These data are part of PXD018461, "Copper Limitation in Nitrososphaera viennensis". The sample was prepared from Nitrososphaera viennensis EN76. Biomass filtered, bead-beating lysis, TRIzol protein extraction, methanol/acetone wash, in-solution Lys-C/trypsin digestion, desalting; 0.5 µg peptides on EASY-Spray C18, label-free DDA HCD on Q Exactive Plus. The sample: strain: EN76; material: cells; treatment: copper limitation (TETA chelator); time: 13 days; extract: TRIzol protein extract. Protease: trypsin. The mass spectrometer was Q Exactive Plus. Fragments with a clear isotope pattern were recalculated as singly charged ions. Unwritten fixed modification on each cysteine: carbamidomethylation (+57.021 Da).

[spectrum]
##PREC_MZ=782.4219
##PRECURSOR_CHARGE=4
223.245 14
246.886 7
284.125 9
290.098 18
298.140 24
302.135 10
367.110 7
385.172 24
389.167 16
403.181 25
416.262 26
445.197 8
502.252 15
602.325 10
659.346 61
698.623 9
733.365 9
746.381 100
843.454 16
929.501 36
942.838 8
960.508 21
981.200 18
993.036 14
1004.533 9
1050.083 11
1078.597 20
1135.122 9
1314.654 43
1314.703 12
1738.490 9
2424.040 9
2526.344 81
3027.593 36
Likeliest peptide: VSDSLVEELGLKNVLDRDLATLSGGELQR
Confidence: 90%
Close rivals: none in contention
PTMs: none | Molecular formula: C133H228N38O48 | Intensity explained: 59% | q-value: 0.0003 | From protein: ABC transporter-related RNase L inhibitor (NVIE_017610, A0A060HHF1) | Position in protein: 200-228
Interpreted peaks:
ion	m/z
b3-H2O	284.125
int(SDS)	290.098
b3	302.135
b4	389.167
int(SDSL)	403.181
y3	416.262
b5	502.252
y5	602.325
y6	659.346
y7	746.381
y9	960.508
y18 2+	993.036
y23	2526.344
y28	3027.593